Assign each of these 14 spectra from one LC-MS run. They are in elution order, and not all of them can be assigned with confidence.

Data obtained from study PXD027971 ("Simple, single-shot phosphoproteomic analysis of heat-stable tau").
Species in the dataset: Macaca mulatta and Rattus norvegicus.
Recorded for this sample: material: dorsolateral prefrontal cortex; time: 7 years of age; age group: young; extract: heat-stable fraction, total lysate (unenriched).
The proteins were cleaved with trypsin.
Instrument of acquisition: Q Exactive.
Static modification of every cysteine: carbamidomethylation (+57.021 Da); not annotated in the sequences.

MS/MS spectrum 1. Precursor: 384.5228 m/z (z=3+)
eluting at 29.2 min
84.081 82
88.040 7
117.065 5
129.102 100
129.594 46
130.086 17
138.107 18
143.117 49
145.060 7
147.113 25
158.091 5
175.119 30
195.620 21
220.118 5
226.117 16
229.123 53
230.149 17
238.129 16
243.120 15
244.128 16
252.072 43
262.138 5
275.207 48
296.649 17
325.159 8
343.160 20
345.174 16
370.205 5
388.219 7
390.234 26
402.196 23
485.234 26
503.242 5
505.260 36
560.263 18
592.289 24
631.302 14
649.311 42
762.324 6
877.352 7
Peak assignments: 147.113 -> y1 +K; 275.207 -> y2 +K; 138.107 -> y2++; 390.234 -> y3 +D; 195.620 -> y3++; 505.260 -> y4 +D; 592.289 -> y5 +S; 296.649 -> y5++; 649.311 -> y6 +G; 325.159 -> y6++; 230.149 -> b2 +SK(+14.02); 345.174 -> b3 +D; 402.196 -> b4 +G; 503.242 -> b5 +T; 560.263 -> b6 +G; 762.324 -> b8 +SD; 877.352 -> b9 +D; 129.102 -> y1-H2O; 130.086 -> y1-NH3; 129.594 -> y2-NH3++; 244.128 -> y4-H2O++; 631.302 -> y6-H2O; 485.234 -> b5-H2O; 243.120 -> b5-H2O++; 117.065 -> internal-GS-CO; 145.060 -> internal-GS; 84.081 -> imm K-NH3; 88.040 -> imm D
Suggested sequence: SK(+14.02)DGTGSDDKK, probability 80%; SKD(+14.02)GTGSDDKK, probability 10%

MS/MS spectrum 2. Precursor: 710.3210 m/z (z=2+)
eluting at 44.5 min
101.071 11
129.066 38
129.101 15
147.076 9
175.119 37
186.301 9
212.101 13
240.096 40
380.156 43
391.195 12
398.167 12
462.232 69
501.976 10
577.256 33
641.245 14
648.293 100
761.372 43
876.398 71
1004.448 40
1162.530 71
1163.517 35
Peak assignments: 175.119 -> y1 +R; 391.195 -> y3 +SE; 462.232 -> y4 +A; 577.256 -> y5 +D; 648.293 -> y6 +A; 761.372 -> y7 +I; 876.398 -> y8 +D; 1004.448 -> y9 +Q; 1162.530 -> y11 +GT; 240.096 -> b2-H2O; 398.167 -> b4-H2O; 641.245 -> b6-H2O; 101.071 -> imm Q
Suggested sequence: EQGTQDIADASER, probability 99%
Chemical formula: C55H90N18O26
Explained intensity: 76%
Backbone bonds with an ion: 9 of 12
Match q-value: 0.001
Order not shown by the fragments: E1-Q2, G3-T4, S11-E12

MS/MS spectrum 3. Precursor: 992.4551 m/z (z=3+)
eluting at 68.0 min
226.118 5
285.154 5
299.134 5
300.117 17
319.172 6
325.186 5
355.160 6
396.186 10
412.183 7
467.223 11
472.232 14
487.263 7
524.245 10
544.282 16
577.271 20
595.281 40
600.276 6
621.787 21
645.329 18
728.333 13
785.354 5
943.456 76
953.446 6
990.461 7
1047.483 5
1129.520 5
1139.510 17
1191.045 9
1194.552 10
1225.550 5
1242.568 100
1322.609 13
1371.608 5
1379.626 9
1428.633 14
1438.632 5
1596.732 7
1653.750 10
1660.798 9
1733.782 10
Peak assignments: 319.172 -> y3 +GSR; 487.263 -> y5 +PA; 544.282 -> y6 +G; 645.329 -> y7 +T; 943.456 -> y10 +P(+15.99)GQ; 472.232 -> y10++; 1129.520 -> y12 +GE; 1242.568 -> y13 +P(+15.99); 621.787 -> y13++; 1371.608 -> y14 +E; 1428.633 -> y15 +G; 1596.732 -> y17 +PA; 1653.750 -> y18 +G; 1191.045 -> y25++; 396.186 -> b5; 467.223 -> b6 +A; 524.245 -> b7 +G; 595.281 -> b8 +A; 990.461 -> b12; 1047.483 -> b13 +G; 1194.552 -> b14 +F; 1322.609 -> b15 +Q; 1379.626 -> b16 +G; 1733.782 -> b20; 1225.550 -> y13-NH3; 577.271 -> b8-H2O; 226.118 -> internal-PQ; 299.134 -> internal-P(+15.99)GQ; 300.117 -> internal-GEP(+15.99); 355.160 -> internal-PAGE; 600.276 -> internal-P(+15.99)GPQGF
Suggested sequence: GPP(+15.99)GAAGAP(+15.99)GPQGFQGPAGEP(+15.99)GEP(+15.99)GQTGPAGSR, probability 65%

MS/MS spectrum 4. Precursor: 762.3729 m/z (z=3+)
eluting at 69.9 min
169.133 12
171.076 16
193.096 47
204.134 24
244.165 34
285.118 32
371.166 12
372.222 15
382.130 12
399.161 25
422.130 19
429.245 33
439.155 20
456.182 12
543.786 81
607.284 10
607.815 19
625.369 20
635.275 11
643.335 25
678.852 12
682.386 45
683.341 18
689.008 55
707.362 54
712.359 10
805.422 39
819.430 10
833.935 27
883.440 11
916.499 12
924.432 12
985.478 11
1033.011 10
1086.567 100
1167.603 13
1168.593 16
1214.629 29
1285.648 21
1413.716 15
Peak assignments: 204.134 -> y2 +GK; 372.222 -> y4 +PA; 429.245 -> y5 +G; 625.369 -> y7 +PV; 682.386 -> y8 +G; 916.499 -> y10 +PH; 1086.567 -> y12 +P(+15.99)G; 543.786 -> y12++; 1214.629 -> y14 +GA; 607.815 -> y14++; 1285.648 -> y15 +A; 643.335 -> y15++; 678.852 -> y16++ +A; 1413.716 -> y17 +G; 707.362 -> y17++; 805.422 -> y19++ +PV; 833.935 -> y20++ +G; 1033.011 -> y24++; 689.008 -> y24+++; 193.096 -> a2; 171.076 -> internal-P(+15.99)G; 285.118 -> internal-P(+15.99)GN; 399.161 -> internal-P(+15.99)GNN; 456.182 -> internal-P(+15.99)GNNG
Suggested sequence: GYP(+15.99)GNNGPVGAAGAP(+15.99)GPHGPVGPAGK, probability 70%

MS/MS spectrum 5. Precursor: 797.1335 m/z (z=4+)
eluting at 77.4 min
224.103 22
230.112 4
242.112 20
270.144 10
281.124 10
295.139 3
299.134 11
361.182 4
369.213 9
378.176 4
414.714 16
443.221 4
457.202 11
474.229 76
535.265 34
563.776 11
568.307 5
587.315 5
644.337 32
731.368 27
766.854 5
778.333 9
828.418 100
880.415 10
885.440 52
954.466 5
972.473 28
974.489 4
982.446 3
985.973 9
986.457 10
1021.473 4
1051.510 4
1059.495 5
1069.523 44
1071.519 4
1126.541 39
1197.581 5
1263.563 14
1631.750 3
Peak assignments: 361.182 -> y3 +GER; 474.229 -> y4 +P(+15.99); 587.315 -> y5 +L; 644.337 -> y6 +G; 731.368 -> y7 +S; 828.418 -> y8 +P; 414.714 -> y8++; 885.440 -> y9 +G; 443.221 -> y9++; 972.473 -> y10 +S; 1069.523 -> y11 +P; 535.265 -> y11++; 1126.541 -> y12 +G; 563.776 -> y12++; 1197.581 -> y13 +A; 242.112 -> b3 +GPS; 299.134 -> b4 +G; 778.333 -> b9; 1263.563 -> b14; 766.854 -> b17++ +P(+15.99)GV; 1631.750 -> b18 +V; 880.415 -> b20++ +GA; 457.202 -> y4-NH3; 954.466 -> y10-H2O; 1051.510 -> y11-H2O; 224.103 -> b3-H2O; 281.124 -> b4-H2O; 378.176 -> b5-H2O; 1059.495 -> b12-H2O; 985.973 -> b23-H2O++; 986.457 -> b23-NH3++; 1021.473 -> b24-H2O++; 230.112 -> internal-AGT; 270.144 -> internal-P(+15.99)GV; 369.213 -> internal-P(+15.99)GVV
Suggested sequence: GPSGPP(+15.99)GPDGNKGEP(+15.99)GVVGAAGTAGPSGPSGLP(+15.99)GER, probability 70%

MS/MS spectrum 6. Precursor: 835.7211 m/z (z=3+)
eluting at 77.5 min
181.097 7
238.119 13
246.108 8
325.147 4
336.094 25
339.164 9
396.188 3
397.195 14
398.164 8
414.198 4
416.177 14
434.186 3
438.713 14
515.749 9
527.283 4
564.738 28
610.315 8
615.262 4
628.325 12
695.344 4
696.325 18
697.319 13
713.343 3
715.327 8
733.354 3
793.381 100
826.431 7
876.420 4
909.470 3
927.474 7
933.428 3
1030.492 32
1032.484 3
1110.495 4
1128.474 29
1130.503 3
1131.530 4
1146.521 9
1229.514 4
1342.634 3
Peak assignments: 696.325 -> y5; 793.381 -> y6 +P; 397.195 -> y6++; 715.327 -> b7; 697.319 -> b7-H2O
Suggested sequence: DIPNTSSMENPAPNKN(+0.98)PWDTFK isolated at M+1, probability 10%; EEHLCTQRM(+15.99)LDQTLLDLNEM, probability 10%; DIPNTSSMENPAPNKNPWDTFK isolated at M+2, probability 5%

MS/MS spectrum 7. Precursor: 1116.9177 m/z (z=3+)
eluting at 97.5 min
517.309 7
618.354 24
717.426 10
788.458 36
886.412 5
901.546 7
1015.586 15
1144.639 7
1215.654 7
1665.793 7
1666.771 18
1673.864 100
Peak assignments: 1673.864 -> b16
Suggested sequence: ANSLQLLSPQPGEQLPPEMTVARPSVKESSR isolated at M+2, probability 25%; AN(+0.98)SLQLLSPQPGEQLPPEMTVARPSVKESSR isolated at M+1, probability 10%; TSLASSIGRPMTGAIQDGVTRPMTAVRAAGFTK, probability 10%

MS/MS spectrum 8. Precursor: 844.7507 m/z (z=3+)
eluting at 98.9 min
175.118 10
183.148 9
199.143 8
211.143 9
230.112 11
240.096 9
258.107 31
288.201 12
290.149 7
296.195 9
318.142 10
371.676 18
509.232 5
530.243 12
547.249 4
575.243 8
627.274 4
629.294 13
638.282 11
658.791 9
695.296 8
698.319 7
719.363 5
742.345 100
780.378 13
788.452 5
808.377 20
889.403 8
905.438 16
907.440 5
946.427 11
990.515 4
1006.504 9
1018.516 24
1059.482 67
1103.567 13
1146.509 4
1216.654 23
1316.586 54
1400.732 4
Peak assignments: 175.118 -> y1 +R; 290.149 -> y2 +D; 629.294 -> y6; 742.345 -> y7 +P(+15.99); 371.676 -> y7++; 889.403 -> y8 +F; 946.427 -> y9 +G; 1059.482 -> y10 +P(+15.99); 530.243 -> y10++; 1146.509 -> y11 +S; 1316.586 -> y13 +P(+15.99)G; 658.791 -> y13++; 808.377 -> y16++ +EGL; 199.143 -> b2 +VV; 296.195 -> b3 +P; 1103.567 -> b12; 1216.654 -> b13 +L; 183.148 -> internal-PL-CO; 211.143 -> internal-PL; 240.096 -> internal-GAE-H2O; 258.107 -> internal-GAE; 318.142 -> internal-P(+15.99)GF; 509.232 -> internal-P(+15.99)GPP(+15.99)GA; 575.243 -> internal-P(+15.99)GSP(+15.99)GF
Suggested sequence: VVPLP(+15.99)GPP(+15.99)GAEGLP(+15.99)GSP(+15.99)GFP(+15.99)GPQGDR, probability 65%

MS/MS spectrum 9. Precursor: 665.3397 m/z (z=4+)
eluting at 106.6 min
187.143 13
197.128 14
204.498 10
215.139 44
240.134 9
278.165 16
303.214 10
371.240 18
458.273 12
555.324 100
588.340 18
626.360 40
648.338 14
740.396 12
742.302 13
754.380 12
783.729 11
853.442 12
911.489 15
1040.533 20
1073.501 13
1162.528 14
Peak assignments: 371.240 -> y3 +PVR; 458.273 -> y4 +S; 555.324 -> y5 +P; 278.165 -> y5++; 626.360 -> y6 +A; 911.489 -> y9 +N(+0.98)AV; 1040.533 -> y10 +E; 1162.528 -> b11-H2O; 215.139 -> a2; 197.128 -> internal-PV; 240.134 -> internal-APA
Suggested sequence: EIEVLEHGDSAPAAAKEN(+0.98)AVAPSPVR, probability 60%

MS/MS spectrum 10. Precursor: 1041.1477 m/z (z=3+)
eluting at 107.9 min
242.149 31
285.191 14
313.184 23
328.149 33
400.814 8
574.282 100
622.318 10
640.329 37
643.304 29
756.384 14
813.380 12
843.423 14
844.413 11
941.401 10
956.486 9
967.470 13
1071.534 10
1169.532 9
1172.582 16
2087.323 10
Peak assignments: 574.282 -> y6; 941.401 -> y9 +SLS(+79.97); 242.149 -> b3 +AGL; 313.184 -> b4 +A; 640.329 -> b7 +PET; 967.470 -> b10 +PET; 643.304 -> y7-H3PO4; 756.384 -> y8-H3PO4; 843.423 -> y9-H3PO4; 1071.534 -> y11-H3PO4; 1172.582 -> y12-H3PO4; 622.318 -> b7-H2O; 285.191 -> a4; 328.149 -> internal-PET
Suggested sequence: AGLAPETPETPAGASETAQATDLSLS(+79.97)PGGESK isolated at M+1, probability 90%
Chemical formula: C127H207N34O55P
Explained intensity: 85%
Backbone bonds with an ion: 6 of 31
Order not shown by the fragments: A1-L3, P5-T7, P8-T10, P11-L23, S24-S26, P27-K32

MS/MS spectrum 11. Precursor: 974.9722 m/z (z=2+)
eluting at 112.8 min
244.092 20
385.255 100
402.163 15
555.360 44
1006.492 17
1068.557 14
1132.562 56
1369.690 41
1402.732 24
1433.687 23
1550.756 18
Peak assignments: 385.255 -> y3 +PLR; 555.360 -> y5 +GI; 1132.562 -> y10; 1433.687 -> y13 +SDV; 402.163 -> b4; 1369.690 -> y13-CH4SO; 244.092 -> internal-QD
Suggested sequence: SAQDLSDVSM(+15.99)DEVGIPLR isolated at M+1, probability 90%
Chemical formula: C80H134N22O32S
Explained intensity: 80%
Backbone bonds with an ion: 5 of 17
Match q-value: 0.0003
Order not shown by the fragments: S1-D4, S6-V8, S9-V13, G14-I15, P16-R18

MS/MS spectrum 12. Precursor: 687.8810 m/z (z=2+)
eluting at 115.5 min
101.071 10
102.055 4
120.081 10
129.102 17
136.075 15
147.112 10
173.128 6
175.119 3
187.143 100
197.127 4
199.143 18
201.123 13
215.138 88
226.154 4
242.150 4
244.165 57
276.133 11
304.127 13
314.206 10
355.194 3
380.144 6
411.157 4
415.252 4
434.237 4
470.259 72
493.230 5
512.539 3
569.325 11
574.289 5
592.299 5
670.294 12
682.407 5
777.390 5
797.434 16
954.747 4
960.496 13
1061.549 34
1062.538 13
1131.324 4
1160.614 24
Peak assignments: 147.112 -> y1 +K; 244.165 -> y2 +P; 470.259 -> y4 +PE; 569.325 -> y5 +V; 682.407 -> y6 +L; 797.434 -> y7 +D; 960.496 -> y8 +Y; 1061.549 -> y9 +T; 1160.614 -> y10 +V; 215.138 -> b2 +TL; 314.206 -> b3 +V; 415.252 -> b4 +T; 129.102 -> y1-H2O; 226.154 -> y2-H2O; 355.194 -> y3-H2O; 197.127 -> b2-H2O; 187.143 -> a2; 173.128 -> internal-VT-CO; 201.123 -> internal-VT; 380.144 -> internal-TYD; 493.230 -> internal-TYDL; 102.055 -> imm E; 136.075 -> imm Y
Suggested sequence: TLVTYDLVPEPK, probability 99%
Chemical formula: C64H103N13O20
Explained intensity: 80%
Backbone bonds with an ion: 9 of 11
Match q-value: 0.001
Taxon: Macaca mulatta
Order not shown by the fragments: T1-L2, P9-E10

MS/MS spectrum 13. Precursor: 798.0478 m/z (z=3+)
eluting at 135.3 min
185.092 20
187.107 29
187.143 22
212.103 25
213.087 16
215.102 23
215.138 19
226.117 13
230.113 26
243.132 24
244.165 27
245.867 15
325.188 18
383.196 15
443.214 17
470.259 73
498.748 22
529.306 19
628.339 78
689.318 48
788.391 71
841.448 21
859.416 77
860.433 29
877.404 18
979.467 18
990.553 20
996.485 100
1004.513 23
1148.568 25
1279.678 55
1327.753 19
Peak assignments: 689.318 -> y6; 788.391 -> y7 +V; 859.416 -> y8 +A; 996.485 -> y9 +H; 498.748 -> y9++; 1279.678 -> y12 +GLI; 230.113 -> b2 +QT; 979.467 -> y9-NH3; 212.103 -> b2-H2O; 213.087 -> b2-NH3; 325.188 -> b3-H2O; 383.196 -> b4-NH3; 187.143 -> internal-TI-CO; 215.138 -> internal-TI
Suggested sequence: QTIGNS(+79.97)CGTIGLIHAVANNQDK isolated at M+1, probability 70%; QTIGNSCGT(+79.97)IGLIHAVANNQDK isolated at M+1, probability 20%

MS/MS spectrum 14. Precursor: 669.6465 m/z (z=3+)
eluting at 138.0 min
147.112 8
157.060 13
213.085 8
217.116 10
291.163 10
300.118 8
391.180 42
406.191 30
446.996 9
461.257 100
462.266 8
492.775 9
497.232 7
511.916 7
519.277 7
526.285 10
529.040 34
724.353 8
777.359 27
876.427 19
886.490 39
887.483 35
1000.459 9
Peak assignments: 147.112 -> y1 +K; 291.163 -> y3 +SG; 406.191 -> y4 +N(+0.98); 519.277 -> y5 +L; 777.359 -> y7 +EE; 876.427 -> y8 +V; 1000.459 -> b11; 497.232 -> b6-H2O; 724.353 -> b9-H2O
Suggested sequence: VAGTGEGGLEEMVEELN(+0.98)SGK, probability 90%
Chemical formula: C82H135N21O35S
Explained intensity: 27%
Backbone bonds with an ion: 7 of 19
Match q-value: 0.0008
Order not shown by the fragments: V1-E11, S18-G19